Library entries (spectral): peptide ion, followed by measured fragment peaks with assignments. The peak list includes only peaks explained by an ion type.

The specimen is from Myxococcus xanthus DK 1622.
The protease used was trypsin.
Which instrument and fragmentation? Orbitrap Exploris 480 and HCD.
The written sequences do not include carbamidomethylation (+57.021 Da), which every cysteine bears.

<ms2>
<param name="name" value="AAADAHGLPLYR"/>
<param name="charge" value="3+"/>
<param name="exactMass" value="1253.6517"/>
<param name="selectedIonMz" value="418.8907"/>
<mass_to_charge>258.109 274.665 324.129 395.167 428.246 463.764 521.279 547.790 548.319 556.796 592.314 661.405 855.476</mass_to_charge>
<intensity>13.3 12.2 8.6 12.0 82.8 48.3 23.2 10.8 95.8 100.0 73.5 18.5 25.0</intensity>
<assignment>"int AAD" "y4++" "int DAH" "int ADAH" "y7++" "y8++" "y9++" "y10-H2O++" "y4+" "y10++" "y11++" "y5+" "y7+"</assignment>
</ms2>
Match confidence: secure

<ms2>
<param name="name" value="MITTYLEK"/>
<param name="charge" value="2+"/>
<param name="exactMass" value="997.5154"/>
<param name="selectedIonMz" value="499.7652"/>
<mass_to_charge>258.145 276.156 348.156 366.166 389.240 406.196 479.252 490.757 552.303 653.351 736.389 754.398 849.471 867.483</mass_to_charge>
<intensity>6.3 9.3 9.8 9.7 10.6 2.9 5.3 2.4 11.9 13.2 3.2 100.0 4.4 21.5</intensity>
<assignment>"y2-H2O+" "y2+" "int TTY-H2O" "int TTY" "y3+" "int YLE" "int ITTY" "precursor-H2O++" "y4+" "y5+" "y6-H2O+" "y6+" "y7-H2O+" "y7+"</assignment>
</ms2>
Match confidence: secure